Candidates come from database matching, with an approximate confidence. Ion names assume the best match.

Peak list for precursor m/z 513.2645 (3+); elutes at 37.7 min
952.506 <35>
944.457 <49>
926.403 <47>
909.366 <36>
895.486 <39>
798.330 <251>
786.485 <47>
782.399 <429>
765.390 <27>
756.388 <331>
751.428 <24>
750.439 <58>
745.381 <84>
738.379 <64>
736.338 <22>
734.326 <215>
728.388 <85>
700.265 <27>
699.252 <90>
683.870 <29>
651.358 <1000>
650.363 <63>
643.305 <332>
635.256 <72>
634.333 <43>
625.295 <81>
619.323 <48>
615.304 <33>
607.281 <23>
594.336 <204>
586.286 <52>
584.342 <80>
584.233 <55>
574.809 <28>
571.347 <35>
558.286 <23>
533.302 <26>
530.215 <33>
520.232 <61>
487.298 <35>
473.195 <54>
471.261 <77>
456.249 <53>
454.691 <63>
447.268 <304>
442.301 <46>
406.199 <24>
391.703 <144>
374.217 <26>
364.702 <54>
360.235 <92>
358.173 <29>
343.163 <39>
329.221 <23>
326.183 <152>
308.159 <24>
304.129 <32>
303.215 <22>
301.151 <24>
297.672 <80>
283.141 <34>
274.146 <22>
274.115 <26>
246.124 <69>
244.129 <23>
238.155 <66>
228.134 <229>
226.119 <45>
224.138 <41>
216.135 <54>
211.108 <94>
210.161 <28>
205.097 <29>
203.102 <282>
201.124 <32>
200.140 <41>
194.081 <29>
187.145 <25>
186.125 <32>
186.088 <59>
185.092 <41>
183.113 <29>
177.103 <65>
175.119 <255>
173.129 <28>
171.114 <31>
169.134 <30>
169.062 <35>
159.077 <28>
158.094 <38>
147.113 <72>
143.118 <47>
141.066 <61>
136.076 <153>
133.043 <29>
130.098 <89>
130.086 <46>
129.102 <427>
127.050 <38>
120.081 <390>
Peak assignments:
m/z 651.358: y6
m/z 782.399: y7
m/z 120.081: immonium F
m/z 643.305: b7
m/z 756.388: b8
m/z 447.268: y4
m/z 175.119: y1
m/z 594.336: y5
m/z 326.183: y6^2
m/z 391.703: y7^2
m/z 360.235: y3
m/z 625.295: b7-H2O
m/z 297.672: y5^2
m/z 177.103: internal GF-CO
m/z 738.379: b8-H2O
m/z 216.135: internal DK-CO
m/z 473.195: b5
m/z 586.286: b6
m/z 944.457: b10
m/z 619.323: y12^2
m/z 143.118: internal LG-CO
m/z 634.333: y6-NH3
m/z 224.138: y4^2
m/z 895.486: y8
m/z 343.163: internal GDLG
m/z 158.094: y1-NH3
m/z 952.506: y9
m/z 283.141: b3-H2O
m/z 186.125: internal KG
m/z 171.114: internal LG
m/z 358.173: b4
m/z 205.097: internal GF
m/z 533.302: y10^2
m/z 301.151: b3
m/z 558.286: a6
m/z 244.129: internal DK
m/z 303.215: y2
Putative peptide: GDKGDLGLMGFSGKR
Match probability: 99%
Molecular formula: C65H108N20O21S
Theoretical neutral mass: 1536.7719 Da
Error: -0.1 ppm
Share of listed intensity explained: 53%
Cleavages seen: 12 of 14
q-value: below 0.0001
Protein match: C1q domain-containing protein (LOC127371331, A0A8C4ENE7)
Protein's organism: Dicentrarchus labrax

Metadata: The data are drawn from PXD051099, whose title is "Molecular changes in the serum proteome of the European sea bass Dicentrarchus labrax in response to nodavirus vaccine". Sample organism: Dicentrarchus labrax. Experimental condition: material: blood serum. Protease used: trypsin. The mass spectrometer was Orbitrap Exploris 480.